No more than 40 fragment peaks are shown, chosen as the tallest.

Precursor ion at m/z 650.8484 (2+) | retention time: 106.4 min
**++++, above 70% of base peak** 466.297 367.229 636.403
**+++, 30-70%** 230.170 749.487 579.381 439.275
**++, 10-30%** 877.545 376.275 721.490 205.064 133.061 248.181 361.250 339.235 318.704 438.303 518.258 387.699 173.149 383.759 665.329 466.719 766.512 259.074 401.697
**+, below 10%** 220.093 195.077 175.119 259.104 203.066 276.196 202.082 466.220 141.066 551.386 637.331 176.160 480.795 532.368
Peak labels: y1 133.061, y2-18 202.082, y2-17 203.066, M[+15.9949]G internal 205.064, y2 220.093, cleaved tag 230.170, y3-18 259.104, a1 339.235, b1 367.229, a2 438.303, b6(2+) 439.275, b2 466.297, a3 551.386, b3 579.381, b4 636.403, a5 721.490, b5 749.487, b6 877.545
Top candidate: [+229.1629]-HVIGLQM[+15.9949]GSN (prob. 99%)
Modifications: a TMT 6/10/11-plex tag on the N-terminus and oxidation on M7
Calculated mass: 1299.6808 Da
Precursor error: +1.1 ppm
Backbone bonds with an ion: 8 of 9
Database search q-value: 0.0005
Protein match: Transgelin (TAGLN, Q01995)
Residues: 173-182
Species: Homo sapiens
Precursor neutral mass: 1299.682 Da
Termini: one end was not made by the enzyme

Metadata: The sample derives from Homo sapiens. The sample: material: lung tissue; clinical group: never-smoker lung adenocarcinoma without EGFR or ALK alteration; extract: tryptic peptides, high-pH reversed-phase fraction, global proteome; fraction: 22. The proteins were cleaved with trypsin. Measured on Q Exactive (HCD).